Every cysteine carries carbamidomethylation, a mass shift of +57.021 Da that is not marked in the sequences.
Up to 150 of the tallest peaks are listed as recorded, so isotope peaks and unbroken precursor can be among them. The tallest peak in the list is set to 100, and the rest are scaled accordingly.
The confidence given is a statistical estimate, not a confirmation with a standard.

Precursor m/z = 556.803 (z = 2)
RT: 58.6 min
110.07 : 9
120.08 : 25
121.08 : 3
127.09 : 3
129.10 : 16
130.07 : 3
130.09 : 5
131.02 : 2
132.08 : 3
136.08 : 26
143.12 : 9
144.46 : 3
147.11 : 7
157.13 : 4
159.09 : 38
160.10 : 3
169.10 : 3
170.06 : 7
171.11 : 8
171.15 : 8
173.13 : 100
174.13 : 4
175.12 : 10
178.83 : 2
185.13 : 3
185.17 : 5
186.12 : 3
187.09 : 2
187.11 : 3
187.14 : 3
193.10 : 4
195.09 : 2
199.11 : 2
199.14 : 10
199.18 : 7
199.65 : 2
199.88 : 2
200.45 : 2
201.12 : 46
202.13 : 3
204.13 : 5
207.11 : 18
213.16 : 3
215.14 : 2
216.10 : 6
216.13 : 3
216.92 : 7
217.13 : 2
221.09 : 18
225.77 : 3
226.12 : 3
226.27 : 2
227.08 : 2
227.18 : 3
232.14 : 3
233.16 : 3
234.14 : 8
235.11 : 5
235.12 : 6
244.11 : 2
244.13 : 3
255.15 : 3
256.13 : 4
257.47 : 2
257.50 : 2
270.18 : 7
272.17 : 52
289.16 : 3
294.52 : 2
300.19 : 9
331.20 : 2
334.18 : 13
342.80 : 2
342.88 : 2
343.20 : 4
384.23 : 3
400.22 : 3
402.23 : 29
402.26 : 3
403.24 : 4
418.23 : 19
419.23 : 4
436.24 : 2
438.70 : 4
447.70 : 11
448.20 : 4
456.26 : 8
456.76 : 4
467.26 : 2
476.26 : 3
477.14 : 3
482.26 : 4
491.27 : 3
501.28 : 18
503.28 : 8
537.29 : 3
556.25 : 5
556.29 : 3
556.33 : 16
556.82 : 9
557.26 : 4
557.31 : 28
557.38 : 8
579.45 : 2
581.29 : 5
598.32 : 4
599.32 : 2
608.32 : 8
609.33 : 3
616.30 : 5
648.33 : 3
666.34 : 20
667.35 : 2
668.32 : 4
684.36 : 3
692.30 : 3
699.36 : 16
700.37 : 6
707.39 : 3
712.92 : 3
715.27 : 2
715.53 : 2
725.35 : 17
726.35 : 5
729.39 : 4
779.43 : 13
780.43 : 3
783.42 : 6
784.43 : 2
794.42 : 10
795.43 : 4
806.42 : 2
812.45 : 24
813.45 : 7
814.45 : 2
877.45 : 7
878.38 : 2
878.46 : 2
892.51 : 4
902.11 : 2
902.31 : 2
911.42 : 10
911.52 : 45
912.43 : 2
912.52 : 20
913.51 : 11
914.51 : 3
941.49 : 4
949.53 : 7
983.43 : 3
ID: YGLIYTPASK 99%
Elemental formula: C53H81N11O15 | Share of listed intensity explained: 17% | Source protein: Ribokinase (A0A0F7SUF5) | Position in protein: 284-293 | Neutral mass: 1111.591 Da | Residues the ladder does not order: P7-A8
Annotated peaks: y4 (402.23), imm. Y (136.08), y6 (666.34), b2 (221.09), y1-H2O (129.10), b3 (334.18), y7 (779.43), y5 (503.28), y2 (234.14), y1 (147.11), y9 (949.53), y1-NH3 (130.09), y8 (892.51), a2 (193.10), y4 iso1 (403.24), y4-H2O (384.23), y2-H2O (216.13), y6-H2O (648.33), y7 iso1 (780.43), y6 iso1 (667.35)

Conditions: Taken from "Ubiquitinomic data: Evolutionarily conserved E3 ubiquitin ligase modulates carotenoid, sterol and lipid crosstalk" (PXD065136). Taxon: Phaffia rhodozyma. Peptides were produced with trypsin as the protease. Precursors were fragmented using HCD; instrument: Q Exactive HF-X.